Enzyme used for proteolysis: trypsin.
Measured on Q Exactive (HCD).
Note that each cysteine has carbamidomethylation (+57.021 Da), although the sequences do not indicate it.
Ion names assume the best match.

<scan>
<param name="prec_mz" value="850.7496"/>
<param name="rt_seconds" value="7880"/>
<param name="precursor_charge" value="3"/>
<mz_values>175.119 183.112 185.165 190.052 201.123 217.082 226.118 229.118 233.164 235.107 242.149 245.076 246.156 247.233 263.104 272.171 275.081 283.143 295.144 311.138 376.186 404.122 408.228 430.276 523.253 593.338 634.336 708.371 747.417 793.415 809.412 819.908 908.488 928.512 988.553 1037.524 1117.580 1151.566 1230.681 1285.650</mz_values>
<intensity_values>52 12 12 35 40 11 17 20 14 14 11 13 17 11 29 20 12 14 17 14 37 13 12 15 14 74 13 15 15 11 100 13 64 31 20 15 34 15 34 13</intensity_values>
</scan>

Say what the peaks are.
- y1+, 175.119
- internal VT-H2O, 183.112
- internal VT, 201.123
- internal TD, 217.082
- internal DL, 229.118
- a2+, 235.107
- internal DE, 245.076
- y2+, 246.156
- b2+, 263.104
- internal CN, 275.081
- internal FF, 295.144
- b3+, 376.186
- internal ECN, 404.122
- internal LFF, 408.228
- y4+, 430.276
- b4+, 523.253
- y5+, 593.338
- y6+, 708.371
- y7+, 809.412
- y8+, 908.488
- y9+, 1037.524
- y10+, 1151.566

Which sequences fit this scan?
FDLFFILVDECNEVTDYAIAR
Conf.: high
Next best: none

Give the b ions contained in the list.
b2, b3 and b4.

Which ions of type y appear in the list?
y1, y2, y4, y5, y6, y7, y8, y9 and y10.